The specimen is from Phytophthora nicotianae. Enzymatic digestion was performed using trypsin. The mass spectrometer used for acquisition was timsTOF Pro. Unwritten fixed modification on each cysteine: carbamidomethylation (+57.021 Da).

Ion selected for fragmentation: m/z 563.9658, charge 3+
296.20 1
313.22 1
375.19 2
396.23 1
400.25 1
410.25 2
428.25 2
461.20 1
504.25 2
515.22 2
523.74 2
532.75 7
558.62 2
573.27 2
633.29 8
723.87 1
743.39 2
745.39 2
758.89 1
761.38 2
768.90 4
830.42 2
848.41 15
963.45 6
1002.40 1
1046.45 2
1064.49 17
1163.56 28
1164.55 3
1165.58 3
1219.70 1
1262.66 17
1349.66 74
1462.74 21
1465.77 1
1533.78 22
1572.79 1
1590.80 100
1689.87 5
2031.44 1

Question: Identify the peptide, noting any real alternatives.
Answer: VGALSVVTDSKEEAER
Probability: 0.99

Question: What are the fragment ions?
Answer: {"1590.80": "y15", "1349.66": "y12", "1163.56": "y10", "1533.78": "y14", "1462.74": "y13", "1064.49": "y9", "848.41": "y7", "633.29": "y5", "532.75": "y9^2+", "963.45": "y8", "1689.87": "parent", "761.38": "y6", "523.74": "y9-H2O^2+", "428.25": "b5", "504.25": "y4", "573.27": "y10-H2O^2+", "1572.79": "y15-H2O", "758.89": "y14-NH3^2+"}

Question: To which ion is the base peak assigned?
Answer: m/z: 1590.80 | Ion: y15 | Description: the last 15 residues (GALSVVTDSKEEAER), charge 1+

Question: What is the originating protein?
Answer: Aspartate aminotransferase (L917_20305, W2K353), residues 278 to 293 (shared; other genes: 2).